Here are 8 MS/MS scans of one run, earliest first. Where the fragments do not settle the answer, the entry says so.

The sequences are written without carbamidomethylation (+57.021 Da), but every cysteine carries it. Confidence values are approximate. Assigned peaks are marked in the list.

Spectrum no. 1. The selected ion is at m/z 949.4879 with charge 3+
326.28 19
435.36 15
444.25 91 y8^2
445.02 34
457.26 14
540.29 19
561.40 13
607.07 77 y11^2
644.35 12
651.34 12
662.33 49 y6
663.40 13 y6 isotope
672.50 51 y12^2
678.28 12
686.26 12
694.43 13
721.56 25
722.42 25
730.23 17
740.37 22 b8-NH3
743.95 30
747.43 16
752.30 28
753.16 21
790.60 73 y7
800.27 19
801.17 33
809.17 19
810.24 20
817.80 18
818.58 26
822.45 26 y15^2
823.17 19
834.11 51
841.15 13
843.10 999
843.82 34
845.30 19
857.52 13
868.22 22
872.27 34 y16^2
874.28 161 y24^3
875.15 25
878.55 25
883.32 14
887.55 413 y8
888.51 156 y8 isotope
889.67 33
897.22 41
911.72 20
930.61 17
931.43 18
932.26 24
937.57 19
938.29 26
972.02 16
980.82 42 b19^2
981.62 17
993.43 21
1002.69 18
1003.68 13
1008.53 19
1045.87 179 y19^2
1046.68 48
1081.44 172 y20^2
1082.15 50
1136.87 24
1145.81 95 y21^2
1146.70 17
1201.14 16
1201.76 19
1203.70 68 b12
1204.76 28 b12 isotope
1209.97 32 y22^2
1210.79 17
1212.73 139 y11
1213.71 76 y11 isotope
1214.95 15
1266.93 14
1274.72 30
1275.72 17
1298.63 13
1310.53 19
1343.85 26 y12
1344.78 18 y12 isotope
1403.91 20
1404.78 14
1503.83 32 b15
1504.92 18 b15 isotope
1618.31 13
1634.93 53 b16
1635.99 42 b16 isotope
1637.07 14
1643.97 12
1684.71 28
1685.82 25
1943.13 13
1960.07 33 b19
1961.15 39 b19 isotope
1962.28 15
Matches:
1. GGISNQEAPIHVSNVMPLDPKTGEVTR (0.99)
Mods: none | Mass error: +0.9 ppm | Matched intensity: 48% | Protein match: Large ribosomal subunit protein uL24 (rplX, P0CI78) | Residues: 54-80

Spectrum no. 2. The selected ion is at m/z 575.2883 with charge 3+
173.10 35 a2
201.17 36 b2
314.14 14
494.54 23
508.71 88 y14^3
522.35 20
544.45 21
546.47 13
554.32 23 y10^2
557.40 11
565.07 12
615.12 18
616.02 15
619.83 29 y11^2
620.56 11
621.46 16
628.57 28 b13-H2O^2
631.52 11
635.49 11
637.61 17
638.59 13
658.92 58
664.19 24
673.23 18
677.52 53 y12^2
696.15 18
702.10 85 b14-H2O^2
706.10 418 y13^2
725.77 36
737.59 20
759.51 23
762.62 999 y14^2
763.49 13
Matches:
1. SLLGN[+0.9840]MVEGVSKGFER (0.85)
Mods: deamidation on N5 | Mass error: -10.4 ppm | Matched intensity: 80% | Protein match: Large ribosomal subunit protein uL6 (rplF, P46898) | Residues: 71-86

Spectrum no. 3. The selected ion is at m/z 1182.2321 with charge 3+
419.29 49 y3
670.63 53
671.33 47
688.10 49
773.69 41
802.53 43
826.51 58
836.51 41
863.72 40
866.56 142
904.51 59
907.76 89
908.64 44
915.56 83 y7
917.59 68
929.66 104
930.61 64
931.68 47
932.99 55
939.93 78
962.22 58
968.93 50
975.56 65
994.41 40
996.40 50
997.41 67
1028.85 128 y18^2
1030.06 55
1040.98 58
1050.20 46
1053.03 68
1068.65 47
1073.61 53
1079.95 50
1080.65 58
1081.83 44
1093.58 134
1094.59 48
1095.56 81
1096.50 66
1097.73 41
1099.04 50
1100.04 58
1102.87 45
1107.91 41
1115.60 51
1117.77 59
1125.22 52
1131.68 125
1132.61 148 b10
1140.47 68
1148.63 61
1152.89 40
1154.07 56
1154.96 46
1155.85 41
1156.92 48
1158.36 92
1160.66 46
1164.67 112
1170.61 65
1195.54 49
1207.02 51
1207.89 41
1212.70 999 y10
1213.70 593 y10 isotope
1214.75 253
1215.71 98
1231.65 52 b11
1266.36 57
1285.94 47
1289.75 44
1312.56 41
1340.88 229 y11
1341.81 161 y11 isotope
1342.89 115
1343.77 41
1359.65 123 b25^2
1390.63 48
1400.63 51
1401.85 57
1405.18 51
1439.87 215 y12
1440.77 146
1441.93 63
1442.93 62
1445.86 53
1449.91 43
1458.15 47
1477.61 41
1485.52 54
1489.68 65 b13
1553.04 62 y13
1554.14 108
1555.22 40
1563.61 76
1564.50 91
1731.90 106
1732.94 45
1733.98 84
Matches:
1. MEALREAQ[+0.9840]SDVEEGADFLIVKPSLSYMDIMR (0.20)
2. MEALREAQSDVEEGADFLIVKPSLSYMDIMR at M+1 (0.20)

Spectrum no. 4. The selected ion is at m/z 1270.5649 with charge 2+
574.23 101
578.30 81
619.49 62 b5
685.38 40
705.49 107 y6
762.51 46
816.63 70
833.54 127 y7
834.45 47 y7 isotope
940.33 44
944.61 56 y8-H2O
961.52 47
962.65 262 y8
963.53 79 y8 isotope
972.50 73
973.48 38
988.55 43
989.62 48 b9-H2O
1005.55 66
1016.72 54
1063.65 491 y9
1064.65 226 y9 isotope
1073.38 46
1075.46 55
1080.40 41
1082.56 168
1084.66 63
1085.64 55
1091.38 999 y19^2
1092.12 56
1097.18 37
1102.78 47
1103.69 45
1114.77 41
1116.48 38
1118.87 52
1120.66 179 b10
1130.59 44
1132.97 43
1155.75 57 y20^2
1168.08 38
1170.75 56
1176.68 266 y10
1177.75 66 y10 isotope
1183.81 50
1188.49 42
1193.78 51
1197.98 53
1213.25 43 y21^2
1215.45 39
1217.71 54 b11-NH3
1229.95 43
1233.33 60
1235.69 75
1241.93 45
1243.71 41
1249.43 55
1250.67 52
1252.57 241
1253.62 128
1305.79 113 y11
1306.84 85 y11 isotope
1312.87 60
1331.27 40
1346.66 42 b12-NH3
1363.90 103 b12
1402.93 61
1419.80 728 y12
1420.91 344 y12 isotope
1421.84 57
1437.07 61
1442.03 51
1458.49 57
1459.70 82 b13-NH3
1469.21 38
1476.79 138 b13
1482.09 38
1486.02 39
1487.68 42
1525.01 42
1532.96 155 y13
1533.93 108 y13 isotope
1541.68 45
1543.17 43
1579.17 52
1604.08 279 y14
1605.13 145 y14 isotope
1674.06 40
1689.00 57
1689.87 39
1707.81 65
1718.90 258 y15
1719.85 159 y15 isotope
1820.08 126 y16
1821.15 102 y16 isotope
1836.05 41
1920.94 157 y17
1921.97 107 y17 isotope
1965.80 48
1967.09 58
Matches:
1. NDEPYTTDAINEITEQMNQ[+0.9840]LAK at M+1 (0.85)
Mods: deamidation on Q19 | Matched intensity: 63% | Protein match: Uncharacterized protein YpbS (ypbS, P54160) | Residues: 42-63

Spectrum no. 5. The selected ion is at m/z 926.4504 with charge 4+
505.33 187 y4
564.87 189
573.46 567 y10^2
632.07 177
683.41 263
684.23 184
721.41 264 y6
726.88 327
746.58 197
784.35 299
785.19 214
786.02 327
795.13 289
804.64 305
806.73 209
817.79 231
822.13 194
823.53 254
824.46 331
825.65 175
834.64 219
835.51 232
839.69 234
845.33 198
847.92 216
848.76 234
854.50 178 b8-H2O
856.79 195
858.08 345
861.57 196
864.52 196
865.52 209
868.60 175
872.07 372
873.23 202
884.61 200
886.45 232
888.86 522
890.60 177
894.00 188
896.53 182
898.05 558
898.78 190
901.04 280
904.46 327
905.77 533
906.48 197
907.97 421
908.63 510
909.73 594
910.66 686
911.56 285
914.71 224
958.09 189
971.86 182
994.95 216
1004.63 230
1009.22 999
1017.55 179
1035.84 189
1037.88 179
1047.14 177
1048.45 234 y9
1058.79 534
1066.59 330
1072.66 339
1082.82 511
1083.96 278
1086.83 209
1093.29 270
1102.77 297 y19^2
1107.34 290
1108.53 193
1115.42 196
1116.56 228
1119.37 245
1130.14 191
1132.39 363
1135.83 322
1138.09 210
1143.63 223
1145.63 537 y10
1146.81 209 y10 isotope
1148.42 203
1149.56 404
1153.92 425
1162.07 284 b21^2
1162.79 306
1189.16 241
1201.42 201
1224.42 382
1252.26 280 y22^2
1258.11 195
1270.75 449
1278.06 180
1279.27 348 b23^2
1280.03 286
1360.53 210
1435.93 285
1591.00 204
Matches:
1. KESELEGVTLLGNQGTNYLFEYAPDVLESFPNK at M+1 (0.25)
2. KESELEGVTLLGN[+0.9840]QGTNYLFEYAPDVLESFPNK (0.20)
3. KESELEGVTLLGNQ[+0.9840]GTNYLFEYAPDVLESFPNK (0.20)
4. KESELEGVTLLGNQGTN[+0.9840]YLFEYAPDVLESFPNK (0.20)
Protein match: NADPH-dependent 7-cyano-7-deazaguanine reductase (queF, O31678) | Residues: 5-37

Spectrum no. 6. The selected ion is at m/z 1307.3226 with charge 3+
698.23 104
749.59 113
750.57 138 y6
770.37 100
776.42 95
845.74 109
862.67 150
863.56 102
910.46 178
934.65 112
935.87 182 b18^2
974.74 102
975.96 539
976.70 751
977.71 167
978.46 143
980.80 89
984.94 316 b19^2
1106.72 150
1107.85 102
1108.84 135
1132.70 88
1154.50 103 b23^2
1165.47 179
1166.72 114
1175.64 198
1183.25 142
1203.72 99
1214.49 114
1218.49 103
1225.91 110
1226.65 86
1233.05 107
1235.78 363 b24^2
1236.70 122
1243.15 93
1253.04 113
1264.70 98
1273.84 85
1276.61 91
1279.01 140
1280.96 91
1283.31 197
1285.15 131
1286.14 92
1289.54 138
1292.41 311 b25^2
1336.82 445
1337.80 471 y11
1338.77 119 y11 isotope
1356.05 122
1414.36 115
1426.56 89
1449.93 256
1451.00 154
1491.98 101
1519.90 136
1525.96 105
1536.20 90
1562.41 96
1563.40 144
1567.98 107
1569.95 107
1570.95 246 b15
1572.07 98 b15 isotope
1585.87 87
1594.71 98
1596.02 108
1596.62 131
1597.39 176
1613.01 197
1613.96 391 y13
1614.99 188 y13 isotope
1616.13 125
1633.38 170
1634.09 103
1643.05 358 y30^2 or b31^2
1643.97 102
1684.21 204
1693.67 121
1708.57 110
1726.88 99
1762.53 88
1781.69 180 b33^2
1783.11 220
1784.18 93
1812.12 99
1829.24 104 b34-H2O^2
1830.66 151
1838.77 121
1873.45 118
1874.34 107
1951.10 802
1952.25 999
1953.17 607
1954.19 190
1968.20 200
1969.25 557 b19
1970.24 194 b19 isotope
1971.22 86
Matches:
1. YLTAGESHGPQ[+0.9840]LTTIIEGVPAGLYITEEDIN[+0.9840]FELAR (0.60)

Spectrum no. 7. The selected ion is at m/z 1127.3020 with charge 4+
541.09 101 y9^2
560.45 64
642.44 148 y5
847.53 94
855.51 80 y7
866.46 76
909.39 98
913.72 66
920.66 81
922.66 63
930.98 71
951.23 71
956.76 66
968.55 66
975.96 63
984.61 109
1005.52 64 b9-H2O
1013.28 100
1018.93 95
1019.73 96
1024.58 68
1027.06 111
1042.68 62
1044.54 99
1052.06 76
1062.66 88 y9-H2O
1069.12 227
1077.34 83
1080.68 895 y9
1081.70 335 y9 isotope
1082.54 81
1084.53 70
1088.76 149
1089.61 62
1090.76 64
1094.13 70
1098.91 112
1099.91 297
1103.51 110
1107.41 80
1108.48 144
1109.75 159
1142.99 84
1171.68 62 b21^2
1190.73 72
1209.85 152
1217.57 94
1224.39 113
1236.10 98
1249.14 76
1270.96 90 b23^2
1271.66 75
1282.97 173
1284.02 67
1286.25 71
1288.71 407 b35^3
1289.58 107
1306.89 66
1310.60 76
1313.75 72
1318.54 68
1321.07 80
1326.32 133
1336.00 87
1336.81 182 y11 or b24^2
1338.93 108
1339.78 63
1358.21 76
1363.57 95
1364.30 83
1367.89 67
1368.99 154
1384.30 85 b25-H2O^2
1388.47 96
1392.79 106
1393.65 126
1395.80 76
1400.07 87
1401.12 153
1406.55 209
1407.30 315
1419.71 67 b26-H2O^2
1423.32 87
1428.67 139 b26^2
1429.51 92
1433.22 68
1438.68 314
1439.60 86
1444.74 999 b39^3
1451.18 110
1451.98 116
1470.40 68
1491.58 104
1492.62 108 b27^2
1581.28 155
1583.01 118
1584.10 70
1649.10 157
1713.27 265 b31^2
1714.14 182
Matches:
1. DVDM[+15.9949]AKEMSDFTKNNILSQASQAMLAQANQQPQNVLQLLR at M+1 (0.50)
2. DVDMAKEM[+15.9949]SDFTKNNILSQASQAMLAQANQQPQ[+0.9840]NVLQLLR (0.10)
3. DVDM[+15.9949]AKEMSDFTKNNILSQASQAMLAQANQQPQ[+0.9840]NVLQLLR (0.05)
4. DVDM[+15.9949]AKEMSDFTKNNILSQASQAMLAQANQQ[+0.9840]PQNVLQLLR (0.05)

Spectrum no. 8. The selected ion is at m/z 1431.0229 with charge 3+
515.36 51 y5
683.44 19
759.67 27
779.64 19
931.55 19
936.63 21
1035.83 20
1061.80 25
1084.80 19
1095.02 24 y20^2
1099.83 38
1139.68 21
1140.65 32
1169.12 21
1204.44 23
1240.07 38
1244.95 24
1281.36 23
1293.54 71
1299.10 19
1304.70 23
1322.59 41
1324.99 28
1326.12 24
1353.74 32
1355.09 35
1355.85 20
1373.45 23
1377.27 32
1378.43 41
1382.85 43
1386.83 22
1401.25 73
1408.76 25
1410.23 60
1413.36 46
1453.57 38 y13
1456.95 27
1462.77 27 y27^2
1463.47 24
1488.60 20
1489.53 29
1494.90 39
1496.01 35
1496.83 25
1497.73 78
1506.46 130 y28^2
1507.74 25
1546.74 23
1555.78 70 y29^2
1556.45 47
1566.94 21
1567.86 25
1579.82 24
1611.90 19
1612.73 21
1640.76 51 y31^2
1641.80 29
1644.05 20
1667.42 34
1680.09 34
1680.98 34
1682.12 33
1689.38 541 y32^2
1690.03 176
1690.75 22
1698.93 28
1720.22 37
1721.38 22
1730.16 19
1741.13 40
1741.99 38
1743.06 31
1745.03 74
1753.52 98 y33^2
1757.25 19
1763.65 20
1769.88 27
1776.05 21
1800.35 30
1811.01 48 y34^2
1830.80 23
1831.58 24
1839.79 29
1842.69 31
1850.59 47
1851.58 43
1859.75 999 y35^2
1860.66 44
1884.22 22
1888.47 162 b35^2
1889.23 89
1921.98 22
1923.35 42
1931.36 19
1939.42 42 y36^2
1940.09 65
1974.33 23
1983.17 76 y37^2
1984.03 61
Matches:
1. LLVSCPDQPGIVSAVSAFLFEHGAN[+0.9840]IIESNQYTTDPEGGR at M+1 (0.90)
Mods: deamidation on N25 | Matched intensity: 45% | Protein match: Formyltetrahydrofolate deformylase (purU, O34990) | Residues: 22-61

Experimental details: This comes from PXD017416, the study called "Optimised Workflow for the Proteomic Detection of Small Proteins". Derived from Bacillus subtilis subsp. subtilis str. 168. Conditions of this sample: strain: 168 trp+; material: cells (intracellular proteins); extract: Arg-C digest; method: LTQ Orbitrap Elite, CID. Precursor fragmentation: CID. Low-resolution MS/MS; allow 0.5 m/z on fragment masses.